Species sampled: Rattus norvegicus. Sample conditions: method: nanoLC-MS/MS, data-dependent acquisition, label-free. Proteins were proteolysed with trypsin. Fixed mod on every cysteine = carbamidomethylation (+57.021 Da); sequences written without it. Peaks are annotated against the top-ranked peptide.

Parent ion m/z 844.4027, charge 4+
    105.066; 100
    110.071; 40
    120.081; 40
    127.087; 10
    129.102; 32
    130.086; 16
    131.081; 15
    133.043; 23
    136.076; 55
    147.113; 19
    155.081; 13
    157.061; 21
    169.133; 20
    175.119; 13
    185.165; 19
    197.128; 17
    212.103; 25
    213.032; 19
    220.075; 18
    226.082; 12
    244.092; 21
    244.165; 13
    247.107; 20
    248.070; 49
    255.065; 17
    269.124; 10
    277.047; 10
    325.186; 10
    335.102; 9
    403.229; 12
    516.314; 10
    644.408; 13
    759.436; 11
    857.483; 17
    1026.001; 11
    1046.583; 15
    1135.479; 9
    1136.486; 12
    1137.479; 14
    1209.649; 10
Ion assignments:
| m/z | ion |
|---|---|
| 147.113 | y1 +K |
| 403.229 | y4 +NAA |
| 516.314 | y5 +L |
| 644.408 | y6 +K |
| 759.436 | y7 +D |
| 1046.583 | y10 +SSI |
| 1209.649 | y11 +Y |
| 1026.001 | y18++ |
| 248.070 | b2 +SC |
| 335.102 | b3 +S |
| 129.102 | y1-H2O |
| 130.086 | y1-NH3 |
| 220.075 | a2 |
| 269.124 | int(NGP) |
| 325.186 | int(PNL) |
| 110.071 | immonium H |
| 120.081 | immonium F |
| 133.043 | immonium C(cam) |
| 136.076 | immonium Y |
Best match: SCSSNGPNLFFIHGPNLYCYSSIDKLNAAK
Assignment confidence: 90%
Modified residues: only the fixed ones
Calculated monoisotopic mass: 3373.5860 Da
Error: -1.3 ppm
Bond coverage: 10 of 29
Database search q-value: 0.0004
From protein: Hemopexin (Hpx, P20059)
Peptide ends: one end was not made by the enzyme
Stretches of unproven order: S1-C2, S4-I12, H13-C19, S21-I23, N27-A29